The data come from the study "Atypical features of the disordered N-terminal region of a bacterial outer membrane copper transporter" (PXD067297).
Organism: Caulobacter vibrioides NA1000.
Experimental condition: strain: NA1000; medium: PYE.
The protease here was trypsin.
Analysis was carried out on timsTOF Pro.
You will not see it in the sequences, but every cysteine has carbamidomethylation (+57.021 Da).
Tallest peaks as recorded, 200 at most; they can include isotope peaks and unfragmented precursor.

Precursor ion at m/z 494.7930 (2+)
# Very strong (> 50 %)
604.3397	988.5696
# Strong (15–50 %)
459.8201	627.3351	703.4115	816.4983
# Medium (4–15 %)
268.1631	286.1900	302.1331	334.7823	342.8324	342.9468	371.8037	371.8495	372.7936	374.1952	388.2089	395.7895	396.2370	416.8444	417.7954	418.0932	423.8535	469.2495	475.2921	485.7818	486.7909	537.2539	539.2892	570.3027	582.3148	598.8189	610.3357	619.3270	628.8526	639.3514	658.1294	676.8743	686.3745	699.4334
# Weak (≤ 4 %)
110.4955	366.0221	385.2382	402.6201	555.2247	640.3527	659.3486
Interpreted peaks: b3-H2O at 268.1631, y2-NH3 at 286.1900, internal-EAT at 302.1331, b4 at 385.2382, y4 at 475.2921, p-H2O^2 at 485.7818, y5 at 604.3397, b7 at 686.3745, y6 at 703.4115, y7 at 816.4983
Proposed peptides:
- ATLVEATKR (0.65)
- ATIVEATKR (0.30)